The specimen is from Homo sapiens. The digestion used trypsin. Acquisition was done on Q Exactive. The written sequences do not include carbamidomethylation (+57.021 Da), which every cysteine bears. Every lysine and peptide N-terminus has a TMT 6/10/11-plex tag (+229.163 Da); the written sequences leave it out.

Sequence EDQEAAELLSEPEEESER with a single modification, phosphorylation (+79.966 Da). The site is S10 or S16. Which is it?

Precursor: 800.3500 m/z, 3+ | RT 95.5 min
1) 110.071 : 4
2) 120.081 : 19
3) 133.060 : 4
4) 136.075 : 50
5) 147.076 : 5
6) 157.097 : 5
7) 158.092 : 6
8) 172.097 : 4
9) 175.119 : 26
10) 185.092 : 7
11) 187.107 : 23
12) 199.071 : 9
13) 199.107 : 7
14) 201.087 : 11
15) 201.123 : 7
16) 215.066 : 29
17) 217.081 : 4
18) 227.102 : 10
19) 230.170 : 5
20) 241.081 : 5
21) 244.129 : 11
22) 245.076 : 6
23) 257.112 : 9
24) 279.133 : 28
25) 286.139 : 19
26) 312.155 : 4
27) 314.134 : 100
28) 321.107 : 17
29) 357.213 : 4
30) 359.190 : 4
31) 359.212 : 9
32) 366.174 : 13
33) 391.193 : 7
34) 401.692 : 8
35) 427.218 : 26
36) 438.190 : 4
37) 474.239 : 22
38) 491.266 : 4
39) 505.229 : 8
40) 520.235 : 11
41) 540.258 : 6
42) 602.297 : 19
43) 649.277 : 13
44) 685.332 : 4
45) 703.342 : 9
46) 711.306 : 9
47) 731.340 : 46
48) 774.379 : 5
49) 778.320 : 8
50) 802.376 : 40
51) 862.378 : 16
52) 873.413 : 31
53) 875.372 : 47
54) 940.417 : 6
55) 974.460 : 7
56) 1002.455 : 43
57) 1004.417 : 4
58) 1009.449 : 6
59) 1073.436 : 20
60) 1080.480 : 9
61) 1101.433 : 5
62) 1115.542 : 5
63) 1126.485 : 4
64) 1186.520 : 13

The modified residue is S10: EDQEAAELLS(ph)EPEEESER. Localization to S10 is in line with y4 at 520.235, y5 at 649.277 and y7 at 875.372; localization to S16 is not.

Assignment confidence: 0.99
Identified fragments: 158.092 y1-NH3, 175.119 y1, 199.071 internal ES-H2O, 199.107 internal EP-CO, 201.087 internal EA, 217.081 internal ES, 227.102 internal EP, 230.170 whole tag, 359.212 b1, 391.193 y3, 438.190 y7^2+, 474.239 b2, 520.235 y4, 602.297 b3, 649.277 y5, 703.342 a4, 731.340 b4, 774.379 a5, 778.320 y6, 802.376 b5, 873.413 b6, 875.372 y7, 974.460 a7, 1002.455 b7, 1004.417 y8, 1073.436 y9-H3PO4, 1115.542 b8, 1186.520 y10-H3PO4